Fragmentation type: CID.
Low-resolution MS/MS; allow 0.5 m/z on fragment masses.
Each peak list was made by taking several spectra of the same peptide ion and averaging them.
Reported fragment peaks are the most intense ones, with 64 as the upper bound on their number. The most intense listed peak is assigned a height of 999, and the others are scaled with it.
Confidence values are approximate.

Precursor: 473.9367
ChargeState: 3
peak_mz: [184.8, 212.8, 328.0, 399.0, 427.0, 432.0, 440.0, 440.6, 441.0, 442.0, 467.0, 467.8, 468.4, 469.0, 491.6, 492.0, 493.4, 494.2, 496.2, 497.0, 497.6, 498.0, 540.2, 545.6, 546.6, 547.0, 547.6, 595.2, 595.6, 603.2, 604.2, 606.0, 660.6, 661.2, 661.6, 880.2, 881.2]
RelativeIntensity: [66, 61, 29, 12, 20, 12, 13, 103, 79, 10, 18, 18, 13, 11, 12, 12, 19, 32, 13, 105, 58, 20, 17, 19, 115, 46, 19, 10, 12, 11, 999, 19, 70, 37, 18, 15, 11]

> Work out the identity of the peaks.
mz,ion
440.6,y7^2
497.0,y8^2 +L
546.6,y9^2 +V
604.2,y10^2 +D
660.6,y11^2 +L
212.8,b2 +VL
328.0,b3 +D
427.0,b4 +V
184.8,a2

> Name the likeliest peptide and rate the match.
VLDVLPETLHQR - 0.99